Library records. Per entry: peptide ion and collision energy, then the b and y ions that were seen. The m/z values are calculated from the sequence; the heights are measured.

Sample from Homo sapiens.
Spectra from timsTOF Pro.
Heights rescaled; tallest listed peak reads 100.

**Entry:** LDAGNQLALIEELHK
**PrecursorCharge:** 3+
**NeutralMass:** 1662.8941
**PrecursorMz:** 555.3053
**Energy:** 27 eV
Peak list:
357.18;38 "b4"
471.22;81 "b5"
597.35;37 "y10^2"
599.28;53 "b6"
655.34;60 "y5"
712.36;68 "b7"
718.40;90 "y13^2"
768.43;100 "y6"
881.51;61 "y7"
952.55;95 "y8"
1065.63;76 "y9"

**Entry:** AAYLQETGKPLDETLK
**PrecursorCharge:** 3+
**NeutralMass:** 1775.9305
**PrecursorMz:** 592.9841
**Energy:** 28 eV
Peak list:
260.20;19 "y2"
306.14;30 "b3"
361.24;31 "y3"
408.23;28 "y7^2"
419.23;26 "b4"
472.28;18 "y8^2"
490.29;31 "y4"
500.79;22 "y9^2"
530.28;17 "b10^2"
547.29;30 "b5"
551.31;57 "y10^2"
605.31;23 "y5"
615.83;79 "y11^2"
676.33;13 "b6"
679.86;81 "y12^2"
708.85;21 "b13^2"
718.40;20 "y6"
736.40;100 "y13^2"
759.38;33 "b14^2"
777.38;27 "b7"
815.45;16 "y7"
815.92;19 "b15^2"
817.94;33 "y14^2"
834.40;16 "b8"
853.45;14 "y15^2"
943.55;8 "y8"
1000.57;15 "y9"
1101.61;13 "y10"
1230.66;12 "y11"

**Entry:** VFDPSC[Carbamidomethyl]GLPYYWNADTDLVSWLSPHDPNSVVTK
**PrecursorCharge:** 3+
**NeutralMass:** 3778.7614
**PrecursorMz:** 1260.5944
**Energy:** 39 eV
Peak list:
590.80;66 "y11^2"
744.43;44 "y7"
763.31;71 "b7"
876.39;53 "b8"
1299.57;100 "b11"
1322.64;39 "y23^2"

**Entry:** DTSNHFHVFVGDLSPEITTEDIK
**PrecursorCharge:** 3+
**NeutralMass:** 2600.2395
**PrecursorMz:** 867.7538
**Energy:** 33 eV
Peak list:
260.20;43 "y2"
420.18;26 "b7^2"
469.71;19 "b8^2"
504.27;29 "y4"
523.27;57 "y9^2"
543.24;49 "b9^2"
555.22;44 "b5"
566.79;36 "y10^2"
592.78;100 "b10^2"
605.31;26 "y5"
621.29;40 "b11^2"
678.80;48 "b12^2"
706.36;24 "y6"
735.34;46 "b13^2"
758.89;17 "y14^2"
778.86;20 "b14^2"
819.45;27 "y7"
832.42;29 "y15^2"
839.34;4 "b7"
938.41;37 "b8"
948.45;24 "b17^2"
948.49;63 "y8"
950.49;31 "y17^2"
998.97;20 "b18^2"
1024.02;32 "y18^2"
1045.54;65 "y9"
1049.50;10 "b19^2"
1085.48;20 "b9"
1092.55;27 "y19^2"
1114.02;21 "b20^2"
1132.57;43 "y10"
1184.55;22 "b10"
1241.57;15 "b11"
1245.66;14 "y11"
1356.60;29 "b12"
1360.68;19 "y12"
1417.71;22 "y13"
1556.71;20 "b14"

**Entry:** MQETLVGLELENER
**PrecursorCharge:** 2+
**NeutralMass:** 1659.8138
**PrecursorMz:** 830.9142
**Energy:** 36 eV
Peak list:
389.15;17 "b3"
418.20;56 "y3"
490.20;50 "b4"
547.25;61 "y4"
603.28;45 "b5"
660.33;36 "y5"
702.35;100 "b6"
759.37;16 "b7"
789.37;29 "y6"
902.46;68 "y7"
959.48;32 "y8"
1001.50;26 "b9"
1058.55;49 "y9"
1171.63;23 "y10"
1243.62;30 "b11"
1272.68;16 "y11"
1401.72;27 "y12"

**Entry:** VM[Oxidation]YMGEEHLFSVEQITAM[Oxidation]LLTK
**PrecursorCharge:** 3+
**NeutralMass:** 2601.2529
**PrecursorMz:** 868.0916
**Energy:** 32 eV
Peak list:
248.16;85 "y2"
410.17;37 "b3"
517.80;35 "y9^2"
541.21;5 "b4"
670.79;100 "b11^2"
784.84;70 "b13^2"
793.45;66 "y7"
1031.53;55 "y18^2"

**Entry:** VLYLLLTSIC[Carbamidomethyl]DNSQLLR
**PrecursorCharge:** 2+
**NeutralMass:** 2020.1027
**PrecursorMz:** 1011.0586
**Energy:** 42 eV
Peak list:
288.20;77 "y2"
401.29;61 "y3"
489.31;48 "b4"
602.39;64 "b5"
715.48;61 "b6"
816.52;35 "b7"
903.55;17 "b8"
1005.48;100 "y8"
1118.56;33 "y9"
1205.59;51 "y10"
1405.74;41 "b12"
1419.73;24 "y12"

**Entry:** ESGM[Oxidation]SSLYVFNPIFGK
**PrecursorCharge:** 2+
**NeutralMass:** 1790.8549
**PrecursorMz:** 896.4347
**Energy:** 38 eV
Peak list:
274.10;50 "b3"
351.20;62 "y3"
421.14;34 "b4"
508.17;32 "b5"
561.34;43 "y5"
675.38;29 "y6"
708.29;42 "b7"
822.45;100 "y7"
871.35;63 "b8"
921.52;46 "y8"
970.42;13 "b9"
1084.58;28 "y9"
1197.67;39 "y10"
1231.53;24 "b11"
1284.70;30 "y11"

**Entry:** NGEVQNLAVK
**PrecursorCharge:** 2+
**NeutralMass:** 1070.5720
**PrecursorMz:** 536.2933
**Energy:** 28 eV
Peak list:
246.18;76 "y2"
301.11;100 "b3"
528.24;60 "b5"
544.35;88 "y5"
642.28;49 "b6"
672.40;67 "y6"
755.37;72 "b7"
771.47;67 "y7"
900.51;10 "y8"
957.54;43 "y9"

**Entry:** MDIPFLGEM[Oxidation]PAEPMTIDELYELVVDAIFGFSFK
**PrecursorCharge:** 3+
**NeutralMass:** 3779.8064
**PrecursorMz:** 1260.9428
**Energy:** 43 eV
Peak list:
528.28;47 "y4"
585.30;100 "y5"
604.28;40 "b5"
732.37;43 "y6"
845.46;30 "y7"
916.49;41 "y8"
1031.52;27 "y9"
1050.46;24 "b9"
1130.59;34 "y10"
1229.66;25 "y11"

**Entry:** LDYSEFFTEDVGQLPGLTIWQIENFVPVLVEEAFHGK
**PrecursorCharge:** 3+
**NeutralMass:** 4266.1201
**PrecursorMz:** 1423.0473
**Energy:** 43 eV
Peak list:
559.30;68 "y5"
608.26;69 "b5"
755.32;59 "b6"
857.94;98 "y15^2"
902.39;60 "b7"
914.49;53 "y16^2"
916.45;38 "y8"
1003.44;38 "b8"
1071.55;100 "y18^2"
1225.66;67 "y11"
1312.20;43 "y23^2"
1346.58;57 "b11"
1368.74;36 "y24^2"
1432.77;70 "y25^2"
1461.28;69 "y26^2"
1531.66;10 "b13"

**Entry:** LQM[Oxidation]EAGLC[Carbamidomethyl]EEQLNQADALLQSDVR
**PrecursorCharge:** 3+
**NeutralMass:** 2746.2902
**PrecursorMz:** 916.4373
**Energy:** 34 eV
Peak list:
274.19;54 "y2"
389.19;55 "b3"
389.21;100 "y3"
476.25;34 "y4"
508.77;77 "y9^2"
518.23;48 "b4"
589.27;31 "b5"
604.30;57 "y5"
608.32;48 "y11^2"
646.29;34 "b6"
665.34;40 "y12^2"
717.39;86 "y6"
721.88;45 "y13^2"
759.37;56 "b7"
830.47;27 "y7"
901.51;29 "y8"
919.40;59 "b8"
994.97;29 "y17^2"
1016.54;43 "y9"
1048.44;22 "b9"
1087.57;50 "y10"
1177.49;38 "b10"
1215.63;25 "y11"
1305.54;37 "b11"
1329.68;29 "y12"
1442.76;29 "y13"